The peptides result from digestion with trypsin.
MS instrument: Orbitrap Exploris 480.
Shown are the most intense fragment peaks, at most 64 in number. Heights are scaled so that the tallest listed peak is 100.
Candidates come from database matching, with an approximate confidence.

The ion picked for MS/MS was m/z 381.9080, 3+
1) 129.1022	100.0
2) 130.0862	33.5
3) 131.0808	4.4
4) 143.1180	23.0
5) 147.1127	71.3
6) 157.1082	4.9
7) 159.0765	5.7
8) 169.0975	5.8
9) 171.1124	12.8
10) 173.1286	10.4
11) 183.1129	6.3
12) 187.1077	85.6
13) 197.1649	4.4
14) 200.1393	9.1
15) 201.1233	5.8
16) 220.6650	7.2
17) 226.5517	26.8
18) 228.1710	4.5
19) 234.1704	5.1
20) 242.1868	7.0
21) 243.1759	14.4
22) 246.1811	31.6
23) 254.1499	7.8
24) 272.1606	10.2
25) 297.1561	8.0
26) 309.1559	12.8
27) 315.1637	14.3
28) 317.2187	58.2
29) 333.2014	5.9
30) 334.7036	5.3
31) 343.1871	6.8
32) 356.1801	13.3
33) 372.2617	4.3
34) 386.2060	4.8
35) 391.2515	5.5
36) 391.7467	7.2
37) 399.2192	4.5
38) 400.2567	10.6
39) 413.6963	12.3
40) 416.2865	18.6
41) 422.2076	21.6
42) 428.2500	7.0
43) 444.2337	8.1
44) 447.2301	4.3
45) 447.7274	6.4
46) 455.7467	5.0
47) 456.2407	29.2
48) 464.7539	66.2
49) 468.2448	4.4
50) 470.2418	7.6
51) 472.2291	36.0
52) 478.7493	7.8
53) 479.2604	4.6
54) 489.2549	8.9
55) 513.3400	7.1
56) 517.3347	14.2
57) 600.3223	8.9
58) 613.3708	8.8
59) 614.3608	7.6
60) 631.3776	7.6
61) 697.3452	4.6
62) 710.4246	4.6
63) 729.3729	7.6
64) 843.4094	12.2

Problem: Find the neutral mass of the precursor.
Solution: 1142.702 Da, the result of (m/z minus 1.00728) times 3.

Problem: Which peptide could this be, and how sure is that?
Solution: LKGTLNTVAVK (prob. 99%)

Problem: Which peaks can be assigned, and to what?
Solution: 147.11 -> y1 | 246.18 -> y2 | 317.22 -> y3 | 416.29 -> y4 | 517.33 -> y5 | 631.38 -> y6 | 242.19 -> b2 | 400.26 -> b4 | 513.34 -> b5 | 129.10 -> y1-H2O | 130.09 -> y1-NH3 | 228.17 -> y2-H2O | 613.37 -> y6-H2O | 710.42 -> b7-H2O | 372.26 -> a4 | 254.15 -> int. GTL-H2O | 272.16 -> int. GTL | 297.16 -> int. NTV-H2O | 315.16 -> int. NTV | 386.21 -> int. GTLN | 428.25 -> int. LNTV

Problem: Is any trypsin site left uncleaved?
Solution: The number of missed sites is 1: after K2.

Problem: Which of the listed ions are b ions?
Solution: b2, b4 and b5.